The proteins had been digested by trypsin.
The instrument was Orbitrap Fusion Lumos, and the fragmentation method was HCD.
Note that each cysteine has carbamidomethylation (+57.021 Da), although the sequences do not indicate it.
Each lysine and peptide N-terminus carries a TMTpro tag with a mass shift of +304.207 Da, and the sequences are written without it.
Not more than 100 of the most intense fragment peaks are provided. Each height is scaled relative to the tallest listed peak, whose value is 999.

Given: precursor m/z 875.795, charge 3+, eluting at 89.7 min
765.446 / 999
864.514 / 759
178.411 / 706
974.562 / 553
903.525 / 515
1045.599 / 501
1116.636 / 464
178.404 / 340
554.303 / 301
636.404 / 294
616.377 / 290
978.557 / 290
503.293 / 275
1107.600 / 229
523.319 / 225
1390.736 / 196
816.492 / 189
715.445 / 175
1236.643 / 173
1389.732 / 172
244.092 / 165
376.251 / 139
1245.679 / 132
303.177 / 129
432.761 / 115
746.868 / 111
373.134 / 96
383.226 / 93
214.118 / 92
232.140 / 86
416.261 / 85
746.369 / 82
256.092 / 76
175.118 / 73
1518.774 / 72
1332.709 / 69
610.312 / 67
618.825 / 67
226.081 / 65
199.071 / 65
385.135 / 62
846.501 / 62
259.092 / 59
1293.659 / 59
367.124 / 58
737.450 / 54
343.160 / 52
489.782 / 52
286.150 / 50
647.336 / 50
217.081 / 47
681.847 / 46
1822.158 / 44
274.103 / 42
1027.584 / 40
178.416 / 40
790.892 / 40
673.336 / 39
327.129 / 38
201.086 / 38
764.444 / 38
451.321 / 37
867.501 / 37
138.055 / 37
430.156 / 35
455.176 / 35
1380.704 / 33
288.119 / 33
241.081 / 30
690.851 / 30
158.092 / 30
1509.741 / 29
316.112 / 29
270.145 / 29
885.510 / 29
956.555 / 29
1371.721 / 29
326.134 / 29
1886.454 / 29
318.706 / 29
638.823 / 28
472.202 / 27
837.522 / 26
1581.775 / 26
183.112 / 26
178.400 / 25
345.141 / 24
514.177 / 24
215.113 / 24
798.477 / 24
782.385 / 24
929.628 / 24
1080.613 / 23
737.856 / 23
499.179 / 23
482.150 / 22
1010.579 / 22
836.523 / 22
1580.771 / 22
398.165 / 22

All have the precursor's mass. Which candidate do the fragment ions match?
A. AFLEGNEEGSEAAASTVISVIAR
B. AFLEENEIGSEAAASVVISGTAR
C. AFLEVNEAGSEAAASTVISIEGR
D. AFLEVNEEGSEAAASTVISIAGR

D - AFLEVNEEGSEAAASTVISIAGR. Totals of matched b and y ions: 5 for A, 5 for B, 11 for C and 28 for D.

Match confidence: secure, 99%
Matched peaks: 158.092: y1-NH3; 175.118: y1; 199.071: int(SE-H2O); 201.086: int(EA); 214.118: int(VN); 215.113: y2-NH3; 217.081: int(SE); 226.081: int(NE-H2O); 232.140: y2; 241.081: int(EE-H2O); 244.092: int(NE); 256.092: int(EGS-H2O); 259.092: int(EE); 274.103: int(EGS); 286.150: y3-NH3; 288.119: int(SEA); 303.177: y3; 316.112: int(EEG); 343.160: int(EVN); 345.141: int(GSEA); 373.134: int(NEE); 376.251: b1; 416.261: y4; 430.156: int(NEEG); 472.202: int(EVNE); 503.293: y5; 523.319: b2; 616.377: y6; 636.404: b3; 715.445: y7; 737.450: a4; 765.446: b4; 798.477: y8-H2O; 816.492: y8; 836.523: a5; 846.501: b5-H2O; 864.514: b5; 885.510: y9-H2O; 903.525: y9; 956.555: y10-H2O; 974.562: y10; 978.557: b6; 1027.584: y11-H2O; 1045.599: y11; 1107.600: b7; 1116.636: y12; 1236.643: b8; 1245.679: y13; 1293.659: b9; 1332.709: y14; 1371.721: y15-H2O; 1380.704: b10; 1389.732: y15; 1390.736: y15 iso1; 1509.741: b11; 1518.774: y16; 1580.771: b12; 1581.775: b12 iso1